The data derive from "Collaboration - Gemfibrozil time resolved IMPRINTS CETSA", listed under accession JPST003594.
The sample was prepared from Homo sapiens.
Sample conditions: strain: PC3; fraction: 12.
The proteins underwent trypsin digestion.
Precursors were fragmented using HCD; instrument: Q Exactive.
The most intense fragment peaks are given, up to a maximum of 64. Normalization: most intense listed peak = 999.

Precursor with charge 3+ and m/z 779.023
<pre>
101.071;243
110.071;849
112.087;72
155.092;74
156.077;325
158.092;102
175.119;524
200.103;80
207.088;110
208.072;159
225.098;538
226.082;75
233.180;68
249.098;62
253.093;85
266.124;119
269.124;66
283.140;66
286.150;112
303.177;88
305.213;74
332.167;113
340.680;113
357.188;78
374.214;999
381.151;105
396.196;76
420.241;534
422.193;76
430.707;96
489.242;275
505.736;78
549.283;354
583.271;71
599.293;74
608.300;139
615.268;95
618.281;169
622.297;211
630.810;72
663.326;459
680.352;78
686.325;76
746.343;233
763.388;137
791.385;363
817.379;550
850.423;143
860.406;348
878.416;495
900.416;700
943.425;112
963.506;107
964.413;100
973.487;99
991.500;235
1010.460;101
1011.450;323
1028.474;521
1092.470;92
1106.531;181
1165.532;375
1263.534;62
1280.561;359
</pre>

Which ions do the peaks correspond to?
175.119 y1 +R | 303.177 y2 +Q | 374.214 y3 +A | 489.242 y4 +D | 618.281 y5 +E | 746.343 y6 +Q | 817.379 y7 +A | 964.413 y8 +M(+15.99) | 1092.470 y9 +Q | 615.268 y10^2+ +H | 420.241 b1 +(+304.21)-D | 549.283 b2 +E | 663.326 b3 +N | 791.385 b4 +Q | 878.416 b5 +S | 991.500 b6 +I | 1106.531 b7 +N(+0.98) | 622.297 b8^2+ +H | 686.325 b9^2+ +Q | 158.092 y1-NH3 | 286.150 y2-NH3 | 357.188 y3-NH3 | 900.416 y8-CH4SO | 1028.474 y9-CH4SO | 1165.532 y10-CH4SO | 583.271 y10-CH4SO^2+ | 1280.561 y11-CH4SO | 860.406 b5-H2O | 973.487 b6-H2O | 763.388 a4 | 850.423 a5 | 963.506 a6 | 200.103 internal AQ | 225.098 internal N(+0.98)H-CO | 253.093 internal N(+0.98)H | 266.124 internal HQ | 381.151 internal N(+0.98)HQ | 101.071 imm Q | 110.071 imm H | 112.087 imm R-NH3 | 305.213 tag ion

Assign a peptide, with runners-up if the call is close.
(+304.21)-DENQSIN(+0.98)HQM(+15.99)AQEDAQR, 99%

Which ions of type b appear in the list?
b1, b2, b3, b4, b5, b6, b7, b8 and b9.

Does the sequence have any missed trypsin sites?
None present.

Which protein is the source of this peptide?
Annexin A7 (ANXA7, P20073), residues 332 to 348.

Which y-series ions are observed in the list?
y1, y2, y3, y4, y5, y6, y7, y8, y9 and y10.